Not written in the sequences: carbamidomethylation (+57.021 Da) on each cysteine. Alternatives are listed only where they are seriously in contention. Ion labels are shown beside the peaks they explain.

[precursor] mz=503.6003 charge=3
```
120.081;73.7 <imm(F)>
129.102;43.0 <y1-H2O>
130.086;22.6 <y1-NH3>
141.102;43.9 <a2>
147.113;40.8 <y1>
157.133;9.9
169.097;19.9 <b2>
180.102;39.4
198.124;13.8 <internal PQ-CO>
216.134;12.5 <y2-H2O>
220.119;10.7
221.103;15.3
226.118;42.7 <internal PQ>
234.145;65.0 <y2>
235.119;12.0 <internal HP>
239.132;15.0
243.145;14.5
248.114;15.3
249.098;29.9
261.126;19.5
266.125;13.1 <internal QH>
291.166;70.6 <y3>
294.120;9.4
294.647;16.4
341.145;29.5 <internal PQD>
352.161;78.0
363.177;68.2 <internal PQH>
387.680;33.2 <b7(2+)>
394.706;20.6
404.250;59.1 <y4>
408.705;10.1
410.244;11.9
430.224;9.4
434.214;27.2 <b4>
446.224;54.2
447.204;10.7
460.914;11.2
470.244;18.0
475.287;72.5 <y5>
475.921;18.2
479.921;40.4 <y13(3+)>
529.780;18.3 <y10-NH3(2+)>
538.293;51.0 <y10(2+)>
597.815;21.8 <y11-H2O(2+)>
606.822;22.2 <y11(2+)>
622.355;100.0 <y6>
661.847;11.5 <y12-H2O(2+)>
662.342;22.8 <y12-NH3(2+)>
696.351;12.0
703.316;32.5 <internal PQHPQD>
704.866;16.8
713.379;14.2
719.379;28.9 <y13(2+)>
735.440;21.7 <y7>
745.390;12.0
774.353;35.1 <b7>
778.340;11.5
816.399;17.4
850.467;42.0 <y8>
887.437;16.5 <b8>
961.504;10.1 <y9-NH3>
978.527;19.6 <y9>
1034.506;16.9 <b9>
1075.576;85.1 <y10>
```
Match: APQHPQDIFALGSK (secure)
Modifications: none; Elemental formula: C68H105N19O20; Intensity explained: 72%; Bonds covered: 13 of 13; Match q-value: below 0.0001; Precursor neutral mass: 1507.779 Da; Residues the ladder does not order: none

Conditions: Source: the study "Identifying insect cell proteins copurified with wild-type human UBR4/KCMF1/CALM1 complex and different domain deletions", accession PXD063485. The sample originates from Trichoplusia ni. Conditions of this sample: strain: High Five cells; material: purified recombinant human UBR4/KCMF1/CALM1 complex with copurified insect proteins; extract: HisTrap affinity and size-exclusion purification. Enzyme: trypsin. Instrument = Orbitrap Exploris 480; fragmentation = HCD.